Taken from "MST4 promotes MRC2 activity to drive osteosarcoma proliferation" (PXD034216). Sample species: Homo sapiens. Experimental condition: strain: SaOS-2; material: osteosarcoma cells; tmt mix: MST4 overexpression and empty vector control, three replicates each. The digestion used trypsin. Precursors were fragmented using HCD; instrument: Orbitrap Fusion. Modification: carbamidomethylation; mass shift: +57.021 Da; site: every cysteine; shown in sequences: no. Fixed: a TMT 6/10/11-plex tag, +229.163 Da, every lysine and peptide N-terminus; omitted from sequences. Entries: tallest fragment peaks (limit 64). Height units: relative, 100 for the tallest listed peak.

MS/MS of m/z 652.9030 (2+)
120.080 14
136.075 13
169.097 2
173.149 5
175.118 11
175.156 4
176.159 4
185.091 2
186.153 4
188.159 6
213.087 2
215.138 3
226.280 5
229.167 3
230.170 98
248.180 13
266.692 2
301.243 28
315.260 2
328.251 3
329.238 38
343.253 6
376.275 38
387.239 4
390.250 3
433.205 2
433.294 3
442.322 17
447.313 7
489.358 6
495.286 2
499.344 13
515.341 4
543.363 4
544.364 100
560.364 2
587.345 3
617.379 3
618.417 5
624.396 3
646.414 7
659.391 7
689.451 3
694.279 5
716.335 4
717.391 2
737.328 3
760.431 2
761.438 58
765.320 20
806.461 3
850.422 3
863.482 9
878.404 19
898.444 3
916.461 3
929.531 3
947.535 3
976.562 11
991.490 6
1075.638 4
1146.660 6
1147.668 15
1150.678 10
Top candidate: VLGFDPAK [confident]
Modifications: only the fixed ones
Molecular formula: C56[13C]8H103N11[15N]2O15
Share of listed intensity explained: 67%
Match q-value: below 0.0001
Source protein: Bromodomain adjacent to zinc finger domain protein 2A (BAZ2A, Q9UIF9)
Protein positions: 867-874
Order taken from the database: none
Fragment assignments:
120.080: imm(F)
169.097: int. PA
185.091: int. DP-CO
213.087: int. DP
230.170: cleaved tag
301.243: a1
329.238: b1
376.275: y1
433.205: int. LGFD
442.322: b2
447.313: y2
499.344: b3
544.364: y3
618.417: a4
646.414: b4
659.391: y4
761.438: b5
806.461: y5
863.482: y6
929.531: b7
976.562: y7